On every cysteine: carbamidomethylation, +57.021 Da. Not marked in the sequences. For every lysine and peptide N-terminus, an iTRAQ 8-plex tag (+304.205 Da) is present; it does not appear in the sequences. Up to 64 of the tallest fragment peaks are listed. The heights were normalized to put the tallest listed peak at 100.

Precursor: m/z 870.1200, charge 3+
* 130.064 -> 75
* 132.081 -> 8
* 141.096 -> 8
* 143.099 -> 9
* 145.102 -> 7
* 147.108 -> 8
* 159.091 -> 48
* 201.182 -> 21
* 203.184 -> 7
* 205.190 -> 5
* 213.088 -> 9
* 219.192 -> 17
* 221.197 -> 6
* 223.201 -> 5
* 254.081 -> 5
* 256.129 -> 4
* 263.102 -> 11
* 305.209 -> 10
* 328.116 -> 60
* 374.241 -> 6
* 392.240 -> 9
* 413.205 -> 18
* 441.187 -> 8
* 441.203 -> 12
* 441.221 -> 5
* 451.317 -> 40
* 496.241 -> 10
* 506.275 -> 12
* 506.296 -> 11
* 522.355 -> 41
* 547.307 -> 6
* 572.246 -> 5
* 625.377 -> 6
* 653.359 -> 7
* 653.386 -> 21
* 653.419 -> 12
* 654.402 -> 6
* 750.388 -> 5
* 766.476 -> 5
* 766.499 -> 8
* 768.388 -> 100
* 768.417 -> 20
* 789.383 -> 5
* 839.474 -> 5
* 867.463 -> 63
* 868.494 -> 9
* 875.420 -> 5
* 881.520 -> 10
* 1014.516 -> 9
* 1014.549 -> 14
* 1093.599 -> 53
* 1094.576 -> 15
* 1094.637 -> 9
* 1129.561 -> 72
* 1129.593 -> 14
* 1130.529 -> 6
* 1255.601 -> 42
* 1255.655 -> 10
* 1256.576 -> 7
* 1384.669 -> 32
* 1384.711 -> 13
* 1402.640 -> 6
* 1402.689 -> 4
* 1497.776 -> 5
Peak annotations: y1 (451.317) | y2 (522.355) | y3 (653.386) | y4 (766.476) | y5 (881.520) | y7 (1093.599) | y7 2+ (547.307) | b1 (392.240) | b2 (506.296) | b3 (653.359) | b4 (768.388) | b5 (867.463) | b6 (1014.516) | b7 (1129.561) | b9 (1402.640) | y11-NH3 2+ (789.383) | b4-H2O (750.388) | b9-H2O (1384.669) | internal PD (213.088) | internal FD (263.102) | internal PDD (328.116) | internal SIPD (413.205) | internal IPDD (441.203) | internal PDDLM (572.246) | Imm-W (159.091)
Peptide call: SNFDVFDWSIPDDLMAK
Estimated confidence: 99%
Modifications: only the fixed ones | Elemental formula: C105[13C]14H178N26[15N]2O35S | Error: +9.2 ppm | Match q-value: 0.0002 | Precursor neutral mass: 2607.338 Da

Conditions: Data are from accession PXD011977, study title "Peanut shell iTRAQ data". The sample was obtained from Arachis hypogaea. Recorded for this sample: run type: fraction series; material: shell; extract: high-pH reversed-phase peptide fraction; itraq channels: mixed treatment conditions. Enzymatic digestion was performed using trypsin. Acquisition was done on TripleTOF 5600.